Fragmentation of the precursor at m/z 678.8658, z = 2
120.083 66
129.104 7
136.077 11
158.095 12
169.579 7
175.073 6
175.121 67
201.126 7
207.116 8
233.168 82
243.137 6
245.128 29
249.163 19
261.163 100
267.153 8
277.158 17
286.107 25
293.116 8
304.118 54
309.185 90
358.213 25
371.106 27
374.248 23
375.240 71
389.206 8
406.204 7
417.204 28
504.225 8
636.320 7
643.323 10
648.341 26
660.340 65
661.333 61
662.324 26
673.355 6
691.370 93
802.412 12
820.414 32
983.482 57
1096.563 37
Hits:
1. LFLYEPSTSTAK (prob. 0.90)
Molecular formula: C63H97N13O20; Intensity explained: 48%; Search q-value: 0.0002; Taxon: Carnobacterium maltaromaticum; Observed mass: 1355.717 Da
Ion assignments:
| m/z | ion |
|---|---|
| 120.083 | Imm-F |
| 129.104 | y1-H2O |
| 136.077 | Imm-Y |
| 201.126 | y2-NH3 |
| 233.168 | a2 |
| 249.163 | internal LY-CO |
| 261.163 | b2 |
| 277.158 | internal LY |
| 293.116 | internal YE |
| 374.248 | b3 |
| 389.206 | y4-NH3 |
| 406.204 | internal LYE |
| 648.341 | b5-H2O |
| 673.355 | y7-H2O |
| 691.370 | y7 |
| 820.414 | y8 |
| 983.482 | y9 |
| 1096.563 | y10 |

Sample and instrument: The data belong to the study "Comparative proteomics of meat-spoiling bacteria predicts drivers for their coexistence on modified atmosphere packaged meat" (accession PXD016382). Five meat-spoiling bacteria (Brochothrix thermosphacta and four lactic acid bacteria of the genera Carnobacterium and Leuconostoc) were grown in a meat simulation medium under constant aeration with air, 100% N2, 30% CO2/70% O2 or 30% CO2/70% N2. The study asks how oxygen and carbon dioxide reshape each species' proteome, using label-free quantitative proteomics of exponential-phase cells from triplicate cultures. Sample conditions: material: bacterial cells; medium: meat simulation medium; time: exponential growth phase. Proteins were cut into peptides with trypsin. The instrument in this experiment was Q Exactive HF-X; ions were fragmented by HCD.